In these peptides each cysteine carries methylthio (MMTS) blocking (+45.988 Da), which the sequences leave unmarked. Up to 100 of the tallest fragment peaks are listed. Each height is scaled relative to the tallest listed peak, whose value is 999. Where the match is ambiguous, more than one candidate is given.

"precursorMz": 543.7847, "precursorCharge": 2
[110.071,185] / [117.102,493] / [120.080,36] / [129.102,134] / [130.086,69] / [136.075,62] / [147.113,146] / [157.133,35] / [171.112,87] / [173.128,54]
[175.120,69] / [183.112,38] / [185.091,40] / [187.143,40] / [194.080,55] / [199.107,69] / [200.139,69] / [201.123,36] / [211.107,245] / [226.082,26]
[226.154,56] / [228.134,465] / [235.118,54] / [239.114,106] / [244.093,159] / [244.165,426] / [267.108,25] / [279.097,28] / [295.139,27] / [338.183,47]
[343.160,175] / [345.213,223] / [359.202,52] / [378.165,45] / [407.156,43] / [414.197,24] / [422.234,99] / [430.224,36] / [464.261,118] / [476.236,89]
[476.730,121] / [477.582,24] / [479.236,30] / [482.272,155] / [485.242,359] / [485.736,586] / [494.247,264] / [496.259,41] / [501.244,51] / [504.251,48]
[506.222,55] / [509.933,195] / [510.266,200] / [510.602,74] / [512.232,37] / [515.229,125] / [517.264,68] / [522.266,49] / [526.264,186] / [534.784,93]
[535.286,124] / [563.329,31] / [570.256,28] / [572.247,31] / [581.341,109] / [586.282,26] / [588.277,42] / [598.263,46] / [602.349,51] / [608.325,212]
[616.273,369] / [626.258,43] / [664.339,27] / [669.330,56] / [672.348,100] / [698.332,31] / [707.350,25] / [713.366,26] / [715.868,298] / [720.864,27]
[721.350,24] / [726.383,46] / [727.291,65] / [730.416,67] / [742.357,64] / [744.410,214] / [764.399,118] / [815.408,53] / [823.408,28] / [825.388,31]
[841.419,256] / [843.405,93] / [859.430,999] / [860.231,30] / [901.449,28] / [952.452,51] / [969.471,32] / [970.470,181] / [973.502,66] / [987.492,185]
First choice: VQDYVHTPK
Estimated confidence: high, 99%
Other possibilities: none in contention
Modified residues: none | Chemical formula: C49H75N13O15 | Monoisotopic mass: 1085.5506 Da | Precursor mass error: +3.9 ppm | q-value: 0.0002 | Protein match: ATP-binding cassette sub-family C member 6 (Abcc6, O88269) | Organism: Rattus norvegicus | Measured neutral mass: 1085.555 Da
Fragment assignments:
110.071 → imm H
129.102 → y1-H2O
130.086 → y1-NH3
136.075 → imm Y
147.113 → y1
171.112 → TP-CO internal
199.107 → TP internal
200.139 → a2
211.107 → b2-NH3
226.154 → y2-H2O
228.134 → b2
239.114 → HT internal
244.093 → QD internal
244.165 → y2
279.097 → DY internal
338.183 → VHT internal
343.160 → b3
345.213 → y3
378.165 → DYV internal
407.156 → QDY internal
430.224 → y7++
464.261 → y4-H2O
482.272 → y4
485.242 → y8-H2O++
485.736 → y8-NH3++
494.247 → y8++
501.244 → YVHT internal
506.222 → b4
515.229 → DYVH internal
534.784 → p-H2O++
535.286 → p-H2O++ M+1
563.329 → y5-H2O
581.341 → y5
726.383 → y6-H2O
742.357 → b6
744.410 → y6
815.408 → a7
825.388 → b7-H2O
841.419 → y7-H2O
843.405 → b7
859.430 → y7
969.471 → y8-H2O
970.470 → y8-NH3
987.492 → y8

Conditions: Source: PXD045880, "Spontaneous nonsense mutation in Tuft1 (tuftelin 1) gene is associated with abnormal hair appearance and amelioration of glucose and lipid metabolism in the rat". Sample origin: Rattus norvegicus. Sample details: strain: BXH6 recombinant inbred; material: liver; genotype: wild type. Digestion protease: trypsin. Acquisition: HCD on Orbitrap Exploris 480.